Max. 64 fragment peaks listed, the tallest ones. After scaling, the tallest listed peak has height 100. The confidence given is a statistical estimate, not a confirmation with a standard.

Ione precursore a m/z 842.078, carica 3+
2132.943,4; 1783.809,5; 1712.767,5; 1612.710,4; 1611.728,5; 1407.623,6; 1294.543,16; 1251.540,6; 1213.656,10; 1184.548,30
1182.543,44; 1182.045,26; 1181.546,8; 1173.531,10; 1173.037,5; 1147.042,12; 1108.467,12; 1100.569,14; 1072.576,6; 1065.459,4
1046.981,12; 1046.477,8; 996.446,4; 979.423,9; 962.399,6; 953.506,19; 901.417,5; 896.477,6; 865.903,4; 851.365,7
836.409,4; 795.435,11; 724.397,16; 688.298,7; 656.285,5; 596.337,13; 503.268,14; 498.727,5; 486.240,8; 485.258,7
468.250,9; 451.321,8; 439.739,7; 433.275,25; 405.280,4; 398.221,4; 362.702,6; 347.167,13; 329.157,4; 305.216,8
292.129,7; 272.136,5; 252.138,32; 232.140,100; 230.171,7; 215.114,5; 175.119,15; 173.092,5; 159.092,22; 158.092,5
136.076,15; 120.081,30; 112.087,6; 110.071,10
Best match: [TMTpro]-QYQATGFLWEQYSDRDGR, probability 0.99
Elemental formula: C106[13C]7H163N29[15N]2O35
Calculated monoisotopic mass: 2523.2103 Da
Matched intensity: 72%
From protein: Mannosyl-oligosaccharide glucosidase (MOGS, Q13724)
Location: 798-815
Labelled peaks:
112.087 → imm. R-17
120.081 → imm. F
136.076 → imm. Y
158.092 → y1-17
159.092 → imm. W
173.092 → int AT
175.119 → y1
215.114 → y2-17
232.140 → y2
252.138 → y4^2
272.136 → int DR
292.129 → int YQ
305.216 → cleaved tag
329.157 → y3-18
347.167 → y3
405.280 → a1
433.275 → b1
485.258 → y4-18
486.240 → y4-17
498.727 → y8^2
503.268 → y4
596.337 → b2
656.285 → y10^2
688.298 → y6-17
724.397 → b3
795.435 → b4
836.409 → precursor-17^3
851.365 → y7-17
896.477 → b5
953.506 → b6
979.423 → y8-17
996.446 → y8
1046.477 → y17^2
1046.981 → y17^2 isotope
1072.576 → a7
1100.569 → b7
1108.467 → y9-17
1147.042 → b16^2
1213.656 → b8
1294.543 → y10-17
1407.623 → y11-17
1611.728 → y13-17
1712.767 → y14-17
1783.809 → y15-17

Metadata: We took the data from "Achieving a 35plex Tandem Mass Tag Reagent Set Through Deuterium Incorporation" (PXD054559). Source organism: Homo sapiens. Sample details: material: cells. Proteins were subjected to digestion with trypsin. Dissociation method: HCD.